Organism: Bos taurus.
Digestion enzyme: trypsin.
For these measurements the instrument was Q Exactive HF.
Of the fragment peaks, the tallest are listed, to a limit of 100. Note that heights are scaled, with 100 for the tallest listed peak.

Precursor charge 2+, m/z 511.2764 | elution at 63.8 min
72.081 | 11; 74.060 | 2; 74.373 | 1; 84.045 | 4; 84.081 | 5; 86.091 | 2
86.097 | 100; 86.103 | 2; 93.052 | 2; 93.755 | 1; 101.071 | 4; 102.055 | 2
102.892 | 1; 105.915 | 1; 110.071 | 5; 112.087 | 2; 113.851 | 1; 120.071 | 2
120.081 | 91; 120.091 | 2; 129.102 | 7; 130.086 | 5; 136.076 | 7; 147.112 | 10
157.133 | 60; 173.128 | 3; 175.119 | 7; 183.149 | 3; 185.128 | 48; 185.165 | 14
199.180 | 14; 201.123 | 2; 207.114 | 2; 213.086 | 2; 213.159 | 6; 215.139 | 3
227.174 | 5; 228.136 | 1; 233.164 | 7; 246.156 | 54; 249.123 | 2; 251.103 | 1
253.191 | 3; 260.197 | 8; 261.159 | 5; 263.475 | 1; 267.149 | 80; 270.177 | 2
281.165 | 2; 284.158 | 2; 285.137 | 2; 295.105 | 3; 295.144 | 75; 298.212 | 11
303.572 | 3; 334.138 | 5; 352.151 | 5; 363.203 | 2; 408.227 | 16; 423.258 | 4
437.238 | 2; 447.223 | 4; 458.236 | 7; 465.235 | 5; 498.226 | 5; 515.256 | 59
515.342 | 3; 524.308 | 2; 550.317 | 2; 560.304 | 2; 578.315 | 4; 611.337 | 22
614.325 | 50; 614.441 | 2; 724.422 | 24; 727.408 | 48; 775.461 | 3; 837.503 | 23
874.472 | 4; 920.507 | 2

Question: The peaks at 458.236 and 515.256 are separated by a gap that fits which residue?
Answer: Between the peaks lies a gap of 57.020, matching glycine (G), for which the residue mass is 57.021.

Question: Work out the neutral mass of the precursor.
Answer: 1020.538 Da, from (m/z − 1.00728) × 2.

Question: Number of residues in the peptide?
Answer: A total of 9 residues.

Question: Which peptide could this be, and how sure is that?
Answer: FFLVGPDAR - 99%

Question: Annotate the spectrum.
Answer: V immonium 72.081, L/I immonium 86.097, R-17 immonium 112.087, F immonium 120.081, y1 175.119, int(LV-28) 185.165, int(PD) 213.086, int(LV) 213.159, int(FL-28) 233.164, y2 246.156, int(FL) 261.159, a2 267.149, b2 295.144, b3 408.227, y4 458.236, y5-17 498.226, y5 515.256, y6 614.325, y7 727.408, y8 874.472
Another precursor seems to contribute: ALLLSTYIK/2 at m/z 511.32, with y1 147.112, b2 185.128, y2 260.197, b3 298.212, y3 423.258, y4 524.308, y5 611.337, y6 724.422, y7 837.503